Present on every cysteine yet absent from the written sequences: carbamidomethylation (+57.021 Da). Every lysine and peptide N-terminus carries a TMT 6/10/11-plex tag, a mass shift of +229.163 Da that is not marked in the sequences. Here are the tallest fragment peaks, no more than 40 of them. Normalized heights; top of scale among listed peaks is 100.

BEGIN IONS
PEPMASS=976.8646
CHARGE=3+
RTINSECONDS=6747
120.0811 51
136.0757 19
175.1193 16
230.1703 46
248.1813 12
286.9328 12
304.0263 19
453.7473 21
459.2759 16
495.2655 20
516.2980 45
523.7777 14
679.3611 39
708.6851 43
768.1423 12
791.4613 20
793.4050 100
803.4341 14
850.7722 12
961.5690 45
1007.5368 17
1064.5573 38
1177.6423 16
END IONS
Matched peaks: 175.12 -> y1 +R | 791.46 -> y7 | 961.57 -> y9 +GI | 459.28 -> b3 +SAA | 516.30 -> b4 +G | 679.36 -> b5 +Y | 793.41 -> b6 +N | 1007.54 -> b8 +LT | 1064.56 -> b9 +G | 1177.64 -> b10 +L | 120.08 -> imm(F) | 136.08 -> imm(Y) | 230.17 -> intact tag
Best hit: SAAGYNLTGLFVGSEGTLGIITSTTLR
Match probability: 90%
Next best: -
Modifications: only the fixed ones; Mass error: -3.0 ppm; Explained intensity: 72%; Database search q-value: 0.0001; Neutral mass: 2927.572 Da; Order not fixed by the main ion series: S1-A3, L7-T8, F11-L18, G19-I20, I21-L26

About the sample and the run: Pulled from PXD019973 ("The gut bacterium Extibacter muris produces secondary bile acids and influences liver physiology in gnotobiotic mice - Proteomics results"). Organism of origin: Mus musculus. Recorded for this sample: material: liver. The protease used was trypsin. What were the spectra measured on? Q Exactive HF.